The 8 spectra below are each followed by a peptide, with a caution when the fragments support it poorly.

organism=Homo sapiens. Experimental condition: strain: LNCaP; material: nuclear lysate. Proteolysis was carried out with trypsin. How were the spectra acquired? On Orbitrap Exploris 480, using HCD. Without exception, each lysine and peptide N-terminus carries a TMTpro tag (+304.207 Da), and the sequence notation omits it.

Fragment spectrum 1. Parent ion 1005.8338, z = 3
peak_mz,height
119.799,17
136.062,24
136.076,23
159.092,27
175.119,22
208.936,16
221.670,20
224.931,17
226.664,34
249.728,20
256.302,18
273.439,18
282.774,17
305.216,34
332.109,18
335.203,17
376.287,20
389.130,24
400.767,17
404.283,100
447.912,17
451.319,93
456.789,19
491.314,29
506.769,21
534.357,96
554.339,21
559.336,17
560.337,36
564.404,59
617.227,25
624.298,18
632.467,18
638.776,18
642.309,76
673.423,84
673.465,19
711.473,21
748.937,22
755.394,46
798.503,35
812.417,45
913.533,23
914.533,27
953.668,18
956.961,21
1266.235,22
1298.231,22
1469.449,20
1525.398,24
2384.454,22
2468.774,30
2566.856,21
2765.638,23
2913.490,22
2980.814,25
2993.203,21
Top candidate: VSC[+47.9847]LGVTDDGMAVATGSWDSFLK, low, 40%
Precursor neutral mass: 3014.480 Da
Assignments: 159.092 [imm. W], 305.216 [tag ion], 332.109 [TDD internal], 376.287 [a1], 389.130 [TDDG internal], 404.283 [b1], 451.319 [y1], 491.314 [b2], 564.404 [y2], 624.298 [b3-H2O], 642.309 [b3], 711.473 [y3], 755.394 [b4], 798.503 [y4], 812.417 [b5], 913.533 [y5]

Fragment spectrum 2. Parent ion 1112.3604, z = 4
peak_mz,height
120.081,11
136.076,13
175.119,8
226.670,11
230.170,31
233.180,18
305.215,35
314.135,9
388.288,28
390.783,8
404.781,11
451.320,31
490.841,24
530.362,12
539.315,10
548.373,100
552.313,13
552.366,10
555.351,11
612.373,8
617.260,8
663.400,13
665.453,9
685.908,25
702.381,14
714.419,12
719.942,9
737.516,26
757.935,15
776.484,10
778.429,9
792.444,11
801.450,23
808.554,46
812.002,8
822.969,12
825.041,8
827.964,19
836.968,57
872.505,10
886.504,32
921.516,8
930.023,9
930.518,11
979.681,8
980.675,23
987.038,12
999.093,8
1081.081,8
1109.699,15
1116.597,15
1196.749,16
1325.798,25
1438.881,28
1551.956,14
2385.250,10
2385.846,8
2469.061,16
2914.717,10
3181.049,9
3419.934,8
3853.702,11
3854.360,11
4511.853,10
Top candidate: KAPGFGGFGSSAVSGGSTAAM[+15.9949]ITETIIETDKPK selected as M+1, high, 99%
Modifications: oxidation on M21; Taxon: Homo sapiens; Precursor neutral mass: 4445.412 Da (M+1 peak)
Assignments: 120.081 [imm. F], 305.215 [tag ion], 404.781 [b2 2+], 451.320 [y1], 490.841 [y3 2+], 530.362 [y2-H2O], 548.373 [y2], 555.351 [b5 2+], 612.373 [b7 2+], 663.400 [y6 2+], 685.908 [b8 2+], 714.419 [b9 2+], 719.942 [y7 2+], 737.516 [b1], 757.935 [b10 2+], 776.484 [y8 2+], 778.429 [ETDK internal], 792.444 [b11-H2O 2+], 801.450 [b11 2+], 808.554 [b2], 827.964 [b12-H2O 2+], 836.968 [b12 2+], 886.504 [b13 2+], 930.023 [b14 2+], 930.518 [b14 2+ iso1], 980.675 [y3], 987.038 [b16 2+], 1081.081 [b18 2+], 1109.699 [b5], 1116.597 [b19 2+], 1196.749 [y5], 1325.798 [y6], 1438.881 [y7], 1551.956 [y8]

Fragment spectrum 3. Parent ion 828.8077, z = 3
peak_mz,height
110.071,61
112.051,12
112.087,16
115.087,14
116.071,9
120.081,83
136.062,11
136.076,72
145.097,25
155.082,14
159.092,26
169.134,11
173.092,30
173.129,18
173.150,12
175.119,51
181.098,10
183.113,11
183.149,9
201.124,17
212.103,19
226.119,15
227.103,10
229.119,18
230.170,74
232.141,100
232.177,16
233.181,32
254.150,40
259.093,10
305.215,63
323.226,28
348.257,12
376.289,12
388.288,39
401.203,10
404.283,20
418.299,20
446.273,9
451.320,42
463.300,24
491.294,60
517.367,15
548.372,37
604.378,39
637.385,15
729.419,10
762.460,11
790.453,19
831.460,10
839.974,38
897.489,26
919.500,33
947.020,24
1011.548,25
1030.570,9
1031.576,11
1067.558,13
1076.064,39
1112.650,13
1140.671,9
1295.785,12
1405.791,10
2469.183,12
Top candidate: WLWEPTAPEKGKE selected as M+1, fairly high, 85%
Modifications: only the fixed ones; Taxon: Homo sapiens; Precursor neutral mass: 2483.401 Da (M+1 peak)
Assignments: 159.092 [imm. W], 305.215 [tag ion], 463.300 [a1], 491.294 [b1], 604.378 [b2], 637.385 [y3], 762.460 [a3], 790.453 [b3], 919.500 [b4], 1295.785 [y6]

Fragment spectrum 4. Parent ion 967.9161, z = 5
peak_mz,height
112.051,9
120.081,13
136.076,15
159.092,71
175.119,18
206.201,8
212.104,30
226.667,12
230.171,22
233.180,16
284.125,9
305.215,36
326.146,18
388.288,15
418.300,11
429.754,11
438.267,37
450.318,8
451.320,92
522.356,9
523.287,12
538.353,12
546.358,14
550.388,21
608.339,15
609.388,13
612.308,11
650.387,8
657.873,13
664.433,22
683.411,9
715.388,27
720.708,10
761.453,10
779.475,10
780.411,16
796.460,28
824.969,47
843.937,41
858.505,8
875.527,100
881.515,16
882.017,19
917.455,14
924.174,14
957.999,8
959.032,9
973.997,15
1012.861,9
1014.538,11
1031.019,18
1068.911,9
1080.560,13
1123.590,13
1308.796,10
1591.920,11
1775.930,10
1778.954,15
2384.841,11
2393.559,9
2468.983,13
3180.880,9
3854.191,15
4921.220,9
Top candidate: MSMKEVDEQM[+15.9949]LNVQNKNSSYFVEWIPNNVK selected as M+1, medium, 75%; else MSMKEVDEQM[+15.9949]LNVQNKN[+0.9840]SSYFVEWIPNNVK, very low, 5%; else MSMKEVDEQM[+15.9949]LNVQN[+0.9840]KNSSYFVEWIPNNVK, very low, 5%
The 1 Da shift has two readings: isotope or deamidation.
Precursor neutral mass: 4834.544 Da (M+1 peak)
Assignments, taking the likeliest candidate: 120.081 [imm. F], 136.076 [imm. Y], 159.092 [imm. W], 212.104 [PN internal], 305.215 [tag ion], 326.146 [PNN internal], 429.754 [y5-NH3 2+], 438.267 [y5 2+], 451.320 [y1], 523.287 [b2], 550.388 [y2], 608.339 [b5 2+], 657.873 [b6 2+], 664.433 [y3], 715.388 [b7 2+], 761.453 [y4-NH3], 843.937 [b9 2+], 858.505 [y5-NH3], 875.527 [y5], 917.455 [b10 2+], 973.997 [b11 2+], 1031.019 [b12 2+], 1080.560 [b13 2+]

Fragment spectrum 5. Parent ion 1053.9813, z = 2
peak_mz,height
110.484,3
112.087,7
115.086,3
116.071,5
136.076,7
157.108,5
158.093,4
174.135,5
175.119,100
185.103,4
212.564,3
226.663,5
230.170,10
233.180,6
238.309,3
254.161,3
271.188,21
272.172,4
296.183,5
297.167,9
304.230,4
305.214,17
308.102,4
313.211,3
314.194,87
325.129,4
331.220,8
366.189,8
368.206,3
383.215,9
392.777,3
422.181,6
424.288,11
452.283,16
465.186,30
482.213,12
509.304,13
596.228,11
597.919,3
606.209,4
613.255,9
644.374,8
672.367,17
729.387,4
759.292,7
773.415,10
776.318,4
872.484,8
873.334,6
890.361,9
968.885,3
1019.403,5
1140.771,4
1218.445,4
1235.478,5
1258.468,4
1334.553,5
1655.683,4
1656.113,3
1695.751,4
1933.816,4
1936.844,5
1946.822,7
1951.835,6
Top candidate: FGYTVSEENYMC[+47.9847]RR, fairly high, 90%
Modifications: trioxidation on C12; Taxon: Homo sapiens; Precursor neutral mass: 2105.948 Da
Assignments: 112.087 [imm. R-NH3], 136.076 [imm. Y], 157.108 [y1-H2O], 158.093 [y1-NH3], 175.119 [y1], 305.214 [tag ion], 308.102 [C[+47.9847]R internal], 313.211 [y2-H2O], 314.194 [y2-NH3], 331.220 [y2], 424.288 [a1], 452.283 [b1], 465.186 [y3-NH3], 482.213 [y3], 509.304 [b2], 596.228 [y4-NH3], 613.255 [y4], 644.374 [a3], 672.367 [b3], 759.292 [y5-NH3], 773.415 [b4], 776.318 [y5], 872.484 [b5], 873.334 [y6-NH3], 890.361 [y6], 1019.403 [y7], 1218.445 [y9-NH3], 1235.478 [y9], 1334.553 [y10], 1655.683 [y13]

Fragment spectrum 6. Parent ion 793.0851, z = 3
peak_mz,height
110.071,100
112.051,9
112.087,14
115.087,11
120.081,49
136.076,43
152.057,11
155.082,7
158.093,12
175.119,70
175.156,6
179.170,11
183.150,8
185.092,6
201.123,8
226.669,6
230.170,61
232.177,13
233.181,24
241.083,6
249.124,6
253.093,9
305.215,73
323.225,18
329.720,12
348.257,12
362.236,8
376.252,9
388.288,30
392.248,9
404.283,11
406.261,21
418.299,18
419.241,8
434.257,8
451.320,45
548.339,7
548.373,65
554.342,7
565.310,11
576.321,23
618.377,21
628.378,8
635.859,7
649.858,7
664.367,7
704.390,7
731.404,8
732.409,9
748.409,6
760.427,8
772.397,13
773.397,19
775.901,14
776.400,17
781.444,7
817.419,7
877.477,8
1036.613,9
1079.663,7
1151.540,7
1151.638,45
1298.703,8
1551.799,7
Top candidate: RVFITDDFHDM[+15.9949]MPK selected as M+1, low, 40%; else RVFITDDFHDMM[+15.9949]PK selected as M+1, very low, 25%
These differ only in where the modification sits.
Precursor neutral mass: 2376.233 Da (M+1 peak)
Assignments, taking the likeliest candidate: 110.071 [imm. H], 112.087 [imm. R-NH3], 120.081 [imm. F], 305.215 [tag ion], 451.320 [y1], 548.373 [y2], 576.321 [b7 2+], 649.858 [b8 2+], 775.901 [b10 2+], 776.400 [b10 2+ iso1], 877.477 [y5-CH4SO], 1036.613 [b6], 1151.638 [b7], 1298.703 [b8]

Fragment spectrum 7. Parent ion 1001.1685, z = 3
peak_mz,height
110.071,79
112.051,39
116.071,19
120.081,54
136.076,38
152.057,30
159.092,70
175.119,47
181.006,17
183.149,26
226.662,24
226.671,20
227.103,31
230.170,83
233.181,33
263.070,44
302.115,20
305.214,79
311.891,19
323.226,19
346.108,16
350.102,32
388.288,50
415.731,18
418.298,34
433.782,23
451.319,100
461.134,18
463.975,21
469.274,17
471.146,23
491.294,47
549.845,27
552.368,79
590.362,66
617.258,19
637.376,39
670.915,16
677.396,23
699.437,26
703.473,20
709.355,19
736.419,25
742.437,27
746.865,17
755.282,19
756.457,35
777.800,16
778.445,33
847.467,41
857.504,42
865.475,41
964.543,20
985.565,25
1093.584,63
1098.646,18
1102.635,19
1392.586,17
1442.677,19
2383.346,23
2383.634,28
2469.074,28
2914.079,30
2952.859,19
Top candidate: WVSTSVESM[+15.9949]DWDSAIQTGFTK selected as M+2, high, 99%
Modifications: oxidation on M9; Taxon: Homo sapiens; Precursor neutral mass: 3000.484 Da (M+2 peak)
Assignments: 120.081 [imm. F], 159.092 [imm. W], 305.214 [tag ion], 350.102 [SM[+15.9949]D internal], 451.319 [y1], 491.294 [b1], 552.368 [y2], 590.362 [b2], 677.396 [b3], 699.437 [y3], 756.457 [y4], 778.445 [b4], 847.467 [b5-H2O], 857.504 [y5], 865.475 [b5], 964.543 [b6], 985.565 [y6], 1093.584 [b7], 1098.646 [y7], 1442.677 [b10]

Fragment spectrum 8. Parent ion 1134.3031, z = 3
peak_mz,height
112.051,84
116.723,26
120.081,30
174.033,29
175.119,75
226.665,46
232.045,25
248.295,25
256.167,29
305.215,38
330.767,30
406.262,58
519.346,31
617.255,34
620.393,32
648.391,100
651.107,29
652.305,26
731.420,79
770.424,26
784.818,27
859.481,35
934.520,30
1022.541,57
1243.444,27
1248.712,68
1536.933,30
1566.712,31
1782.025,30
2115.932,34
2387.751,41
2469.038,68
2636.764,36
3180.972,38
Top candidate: TLESQAVETEKVLDIIYQPQAIFR selected as M+1, fairly high, 90%
Modifications: only the fixed ones; Taxon: Homo sapiens; Precursor neutral mass: 3399.887 Da (M+1 peak)
Assignments: 120.081 [imm. F], 175.119 [y1], 305.215 [tag ion], 406.262 [b1], 519.346 [b2], 620.393 [a3], 648.391 [b3], 731.420 [y6], 859.481 [y7], 934.520 [b6], 1022.541 [y8], 1248.712 [y10]